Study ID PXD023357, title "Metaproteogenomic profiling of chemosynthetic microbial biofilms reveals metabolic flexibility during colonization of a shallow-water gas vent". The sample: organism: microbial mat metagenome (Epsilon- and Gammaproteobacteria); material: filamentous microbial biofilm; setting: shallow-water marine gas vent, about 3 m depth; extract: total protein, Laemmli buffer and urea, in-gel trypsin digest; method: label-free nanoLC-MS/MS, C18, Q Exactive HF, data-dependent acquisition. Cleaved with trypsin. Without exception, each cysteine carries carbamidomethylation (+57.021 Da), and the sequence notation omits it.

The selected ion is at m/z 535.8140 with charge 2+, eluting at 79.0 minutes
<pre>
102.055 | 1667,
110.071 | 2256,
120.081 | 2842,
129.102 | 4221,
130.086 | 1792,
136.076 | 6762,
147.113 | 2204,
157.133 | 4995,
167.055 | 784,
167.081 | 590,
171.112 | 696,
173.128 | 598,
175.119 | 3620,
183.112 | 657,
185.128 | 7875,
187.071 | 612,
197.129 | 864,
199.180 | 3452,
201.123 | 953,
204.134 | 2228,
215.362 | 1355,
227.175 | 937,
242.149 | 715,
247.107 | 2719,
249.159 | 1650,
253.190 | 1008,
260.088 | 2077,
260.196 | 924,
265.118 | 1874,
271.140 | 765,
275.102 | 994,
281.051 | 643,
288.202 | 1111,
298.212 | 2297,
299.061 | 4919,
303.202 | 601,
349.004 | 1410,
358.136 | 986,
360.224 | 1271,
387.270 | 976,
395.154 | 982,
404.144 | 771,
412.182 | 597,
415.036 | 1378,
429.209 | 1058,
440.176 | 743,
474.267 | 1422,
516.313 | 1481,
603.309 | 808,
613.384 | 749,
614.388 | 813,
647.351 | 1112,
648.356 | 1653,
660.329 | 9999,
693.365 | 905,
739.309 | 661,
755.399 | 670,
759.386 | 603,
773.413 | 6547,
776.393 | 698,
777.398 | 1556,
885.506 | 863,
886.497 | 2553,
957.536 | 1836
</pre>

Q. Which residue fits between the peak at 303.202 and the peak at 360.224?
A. The observed gap, 57.022, agrees with the residue mass of glycine (G), 57.021.

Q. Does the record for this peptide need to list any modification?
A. The answer is no.

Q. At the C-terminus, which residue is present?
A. Lysine, K.

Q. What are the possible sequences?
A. IAIIGENGVGK
Probability correct: 0.99
Next best: none found

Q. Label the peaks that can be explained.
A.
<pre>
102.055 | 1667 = imm. E,
110.071 | 2256 = unassigned,
120.081 | 2842 = unassigned,
129.102 | 4221 = y1-H2O+,
130.086 | 1792 = y1-NH3+,
136.076 | 6762 = unassigned,
147.113 | 2204 = y1+,
157.133 | 4995 = a2+,
167.055 | 784 = unassigned,
167.081 | 590 = unassigned,
171.112 | 696 = unassigned,
173.128 | 598 = unassigned,
175.119 | 3620 = unassigned,
183.112 | 657 = unassigned,
185.128 | 7875 = b2+,
187.071 | 612 = unassigned,
197.129 | 864 = unassigned,
199.180 | 3452 = unassigned,
201.123 | 953 = unassigned,
204.134 | 2228 = y2+,
215.362 | 1355 = unassigned,
227.175 | 937 = unassigned,
242.149 | 715 = unassigned,
247.107 | 2719 = unassigned,
249.159 | 1650 = unassigned,
253.190 | 1008 = unassigned,
260.088 | 2077 = unassigned,
260.196 | 924 = unassigned,
265.118 | 1874 = unassigned,
271.140 | 765 = internal NGV,
275.102 | 994 = unassigned,
281.051 | 643 = unassigned,
288.202 | 1111 = unassigned,
298.212 | 2297 = b3+,
299.061 | 4919 = unassigned,
303.202 | 601 = y3+,
349.004 | 1410 = unassigned,
358.136 | 986 = internal GENG,
360.224 | 1271 = y4+,
387.270 | 976 = unassigned,
395.154 | 982 = unassigned,
404.144 | 771 = unassigned,
412.182 | 597 = unassigned,
415.036 | 1378 = unassigned,
429.209 | 1058 = unassigned,
440.176 | 743 = unassigned,
474.267 | 1422 = y5+,
516.313 | 1481 = unassigned,
603.309 | 808 = y6+,
613.384 | 749 = unassigned,
614.388 | 813 = unassigned,
647.351 | 1112 = unassigned,
648.356 | 1653 = unassigned,
660.329 | 9999 = y7+,
693.365 | 905 = unassigned,
739.309 | 661 = unassigned,
755.399 | 670 = y8-H2O+,
759.386 | 603 = unassigned,
773.413 | 6547 = y8+,
776.393 | 698 = unassigned,
777.398 | 1556 = unassigned,
885.506 | 863 = unassigned,
886.497 | 2553 = y9+,
957.536 | 1836 = y10+
</pre>

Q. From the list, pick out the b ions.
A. b2 and b3.

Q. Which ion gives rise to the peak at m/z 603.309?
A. The peak at m/z 603.309 is the ion y6+, which here means the last 6 residues (ENGVGK), charge 1+.

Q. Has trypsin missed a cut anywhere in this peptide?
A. None were missed.